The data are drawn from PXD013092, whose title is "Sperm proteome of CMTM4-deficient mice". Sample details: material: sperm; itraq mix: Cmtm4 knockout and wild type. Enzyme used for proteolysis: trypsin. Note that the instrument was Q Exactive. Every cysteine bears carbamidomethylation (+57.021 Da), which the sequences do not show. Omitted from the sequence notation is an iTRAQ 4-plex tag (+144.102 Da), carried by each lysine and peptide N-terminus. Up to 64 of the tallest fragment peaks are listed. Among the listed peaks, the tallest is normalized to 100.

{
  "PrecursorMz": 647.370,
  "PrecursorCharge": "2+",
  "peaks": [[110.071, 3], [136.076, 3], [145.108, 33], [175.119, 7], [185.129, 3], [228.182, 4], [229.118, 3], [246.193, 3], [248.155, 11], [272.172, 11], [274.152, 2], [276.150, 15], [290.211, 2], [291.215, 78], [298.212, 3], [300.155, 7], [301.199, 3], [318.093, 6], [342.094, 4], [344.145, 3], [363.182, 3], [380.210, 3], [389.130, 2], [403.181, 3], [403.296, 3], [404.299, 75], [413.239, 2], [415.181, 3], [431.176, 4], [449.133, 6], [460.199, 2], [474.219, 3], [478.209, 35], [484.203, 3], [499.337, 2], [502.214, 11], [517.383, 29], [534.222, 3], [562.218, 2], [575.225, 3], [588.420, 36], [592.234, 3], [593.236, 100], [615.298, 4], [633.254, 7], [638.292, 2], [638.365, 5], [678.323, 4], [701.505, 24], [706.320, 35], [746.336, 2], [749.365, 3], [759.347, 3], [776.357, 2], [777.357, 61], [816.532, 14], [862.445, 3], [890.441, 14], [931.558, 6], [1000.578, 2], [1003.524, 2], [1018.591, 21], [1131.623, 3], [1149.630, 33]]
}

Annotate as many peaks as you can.
291.215: y1 +K
404.299: y2 +L
517.383: y3 +I
588.420: y4 +A
701.505: y5 +I
816.532: y6 +D
931.558: y7 +D
1018.591: y8 +S
276.150: b1 +M
363.182: b2 +S
478.209: b3 +D
593.236: b4 +D
706.320: b5 +I
777.357: b6 +A
890.441: b7 +I
1003.524: b8 +L
1000.578: y8-H2O
460.199: b3-H2O
575.225: b4-H2O
759.347: b6-H2O
248.155: a1
678.323: a5
749.365: a6
862.445: a7
638.365: parent-H2O(2+)
185.129: int(IA)
229.118: int(DI)
298.212: int(IAI)
300.155: int(DIA)
318.093: int(SDD)
344.145: int(DDI)
413.239: int(DIAI)
415.181: int(DDIA)
431.176: int(SDDI)
145.108: cleaved tag

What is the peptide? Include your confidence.
* MSDDIAILK [very strong, 99%]

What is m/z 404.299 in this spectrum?
That's y2 at m/z 404.299, in other words the last 2 residues (LK), charge 1+.